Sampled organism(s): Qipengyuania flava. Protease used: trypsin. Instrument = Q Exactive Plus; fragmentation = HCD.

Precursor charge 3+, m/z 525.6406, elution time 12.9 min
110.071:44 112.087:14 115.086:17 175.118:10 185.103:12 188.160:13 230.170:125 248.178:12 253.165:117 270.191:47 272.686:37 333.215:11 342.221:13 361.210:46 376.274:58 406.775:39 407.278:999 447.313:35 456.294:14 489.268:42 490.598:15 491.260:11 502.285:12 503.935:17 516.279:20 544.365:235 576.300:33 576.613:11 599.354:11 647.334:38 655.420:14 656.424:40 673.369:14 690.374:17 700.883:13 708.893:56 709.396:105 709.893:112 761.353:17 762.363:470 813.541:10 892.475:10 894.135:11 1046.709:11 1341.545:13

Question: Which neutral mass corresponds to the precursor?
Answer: Subtract 1.00728 from the m/z and multiply the result by 3: 1573.900 Da.

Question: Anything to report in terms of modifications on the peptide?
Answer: Yes. Modification(s): a TMT 6/10/11-plex tag on the N-terminus and a TMT 6/10/11-plex tag on K10.

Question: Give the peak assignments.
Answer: 376.274 is y1, 447.313 is y2, 544.365 is y3, 272.686 is y3²⁺, 813.541 is y5, 407.278 is y5²⁺, 361.210 is b1, 489.268 is b2, 576.300 is b3, 647.334 is b4, 762.363 is b5, 516.279 is b7²⁺, 342.221 is y4-NH3²⁺, 333.215 is a1, 270.191 is internal IR, 112.087 is imm. R-NH3, 230.170 is intact tag

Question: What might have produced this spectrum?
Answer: [+229.1629]-MQSADIRPAK[+229.1629]
Est. probability: 0.99

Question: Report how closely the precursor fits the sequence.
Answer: The theoretical value, m/z 525.6411, yields a relative error of -1.0 ppm.

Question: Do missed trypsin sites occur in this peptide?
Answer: Missed cleavages: none.